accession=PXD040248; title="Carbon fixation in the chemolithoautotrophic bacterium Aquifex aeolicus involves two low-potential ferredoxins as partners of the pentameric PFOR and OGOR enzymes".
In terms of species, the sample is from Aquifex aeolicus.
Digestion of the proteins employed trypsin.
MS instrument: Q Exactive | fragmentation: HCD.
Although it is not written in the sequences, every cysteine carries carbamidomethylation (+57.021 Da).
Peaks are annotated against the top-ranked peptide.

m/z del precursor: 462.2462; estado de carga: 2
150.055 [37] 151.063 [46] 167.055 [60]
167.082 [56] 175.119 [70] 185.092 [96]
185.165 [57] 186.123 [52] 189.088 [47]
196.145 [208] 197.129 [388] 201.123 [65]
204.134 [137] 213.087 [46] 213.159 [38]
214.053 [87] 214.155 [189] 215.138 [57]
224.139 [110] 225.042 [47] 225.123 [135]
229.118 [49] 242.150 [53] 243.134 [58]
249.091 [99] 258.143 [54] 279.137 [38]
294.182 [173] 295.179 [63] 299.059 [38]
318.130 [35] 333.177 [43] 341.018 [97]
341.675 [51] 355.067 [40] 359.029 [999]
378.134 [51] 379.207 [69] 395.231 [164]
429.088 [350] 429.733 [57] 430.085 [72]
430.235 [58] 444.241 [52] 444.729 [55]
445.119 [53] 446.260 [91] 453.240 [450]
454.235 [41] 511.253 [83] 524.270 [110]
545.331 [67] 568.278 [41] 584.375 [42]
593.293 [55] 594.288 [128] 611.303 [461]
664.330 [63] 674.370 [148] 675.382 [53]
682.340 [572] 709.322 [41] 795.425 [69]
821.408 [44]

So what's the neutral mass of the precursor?
It is 922.478 Da, since (m/z − 1.00728) × 2 gives that value.

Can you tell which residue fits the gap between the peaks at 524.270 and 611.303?
The two peaks differ by 87.033; this matches serine (S), residue mass 87.032.

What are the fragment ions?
[(214.155, "a2"), (224.139, "b2-18"), (225.123, "b2-17"), (242.150, "b2"), (294.182, "y2"), (295.179, "b3-18"), (318.130, "int(SET)"), (341.675, "y6(2+)"), (395.231, "y3"), (453.240, "precursor-18(2+)"), (511.253, "b5-18"), (524.270, "y4"), (593.293, "y5-18"), (611.303, "y5"), (664.330, "y6-18"), (682.340, "y6"), (795.425, "y7")]

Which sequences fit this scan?
QLASETFK
Chance of being right: 0.99
Likely co-fragmented peptide: TM[+15.9949]EVLEGK/2 at m/z 461.73, with y2 204.134, b2 249.091, y3 333.177, b3 378.134, y4 446.260, y5 545.331, y6 674.370, y7 821.408